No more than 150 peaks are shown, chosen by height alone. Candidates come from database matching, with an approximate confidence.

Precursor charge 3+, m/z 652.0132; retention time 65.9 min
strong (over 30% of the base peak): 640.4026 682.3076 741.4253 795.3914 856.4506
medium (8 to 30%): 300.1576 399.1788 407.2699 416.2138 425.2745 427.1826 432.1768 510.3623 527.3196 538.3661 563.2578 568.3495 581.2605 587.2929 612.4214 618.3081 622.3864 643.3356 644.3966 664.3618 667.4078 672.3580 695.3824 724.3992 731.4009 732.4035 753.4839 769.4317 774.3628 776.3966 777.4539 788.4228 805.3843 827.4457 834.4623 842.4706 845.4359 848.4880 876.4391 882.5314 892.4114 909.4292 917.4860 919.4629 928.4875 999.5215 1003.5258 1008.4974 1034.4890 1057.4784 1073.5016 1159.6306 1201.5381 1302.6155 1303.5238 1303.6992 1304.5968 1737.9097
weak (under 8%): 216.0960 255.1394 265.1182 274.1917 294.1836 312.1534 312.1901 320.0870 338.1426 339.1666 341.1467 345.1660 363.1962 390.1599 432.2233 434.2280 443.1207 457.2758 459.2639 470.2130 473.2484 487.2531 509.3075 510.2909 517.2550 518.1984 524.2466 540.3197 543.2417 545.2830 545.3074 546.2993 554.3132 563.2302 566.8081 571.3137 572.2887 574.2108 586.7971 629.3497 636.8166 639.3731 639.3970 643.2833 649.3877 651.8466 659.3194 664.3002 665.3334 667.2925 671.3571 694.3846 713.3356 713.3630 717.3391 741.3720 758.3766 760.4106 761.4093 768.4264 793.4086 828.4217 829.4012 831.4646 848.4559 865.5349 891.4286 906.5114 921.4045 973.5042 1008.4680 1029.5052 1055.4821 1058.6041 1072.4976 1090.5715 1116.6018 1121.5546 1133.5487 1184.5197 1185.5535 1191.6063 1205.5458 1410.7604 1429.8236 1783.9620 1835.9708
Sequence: SKPLTLLEYNLTM[Oxidation]DTAK (0.99)
PTMs: oxidation on M13; Calculated monoisotopic mass: 1953.0129 Da; Precursor mass error: +2.5 ppm; Share of listed intensity explained: 29%; Backbone bonds with an ion: 9 of 16; From protein: WD repeat-containing protein 7 (WDR7, Q9Y4E6); Location: 785-801
Interpreted peaks:
b6-NH3²⁺: 312.1901
y4-H2O: 416.2138
int. PLTL: 425.2745
y4: 434.2280
b5-H2O: 509.3075
b5-NH3: 510.2909
b5: 527.3196
b10-H2O²⁺: 571.3137
y5: 581.2605
y6-CH4SO: 618.3081
b6-H2O: 622.3864
b6: 640.4026
y6-H2O: 664.3002
y6: 682.3076
b7: 753.4839
y7: 795.3914
y8-CH4SO: 845.4359
b8: 882.5314
y8-H2O: 891.4286
y8-NH3: 892.4114
y8: 909.4292
y9-CH4SO: 1008.4974
y9-NH3: 1055.4821
y9: 1072.4976
b10: 1159.6306
y10-NH3: 1184.5197
y10: 1201.5381

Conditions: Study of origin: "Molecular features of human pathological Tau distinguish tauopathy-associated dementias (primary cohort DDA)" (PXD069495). The sample was sourced from Homo sapiens. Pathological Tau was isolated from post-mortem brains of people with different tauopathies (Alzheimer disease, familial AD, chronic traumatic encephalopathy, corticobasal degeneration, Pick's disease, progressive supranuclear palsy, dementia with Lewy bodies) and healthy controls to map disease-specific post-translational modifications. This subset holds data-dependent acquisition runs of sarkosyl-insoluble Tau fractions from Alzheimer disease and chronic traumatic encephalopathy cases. Sample conditions: material: cerebral cortex; clinical group: chronic traumatic encephalopathy; extract: sarkosyl-insoluble fraction. The proteins had been digested by trypsin. Instrument: timsTOF Pro.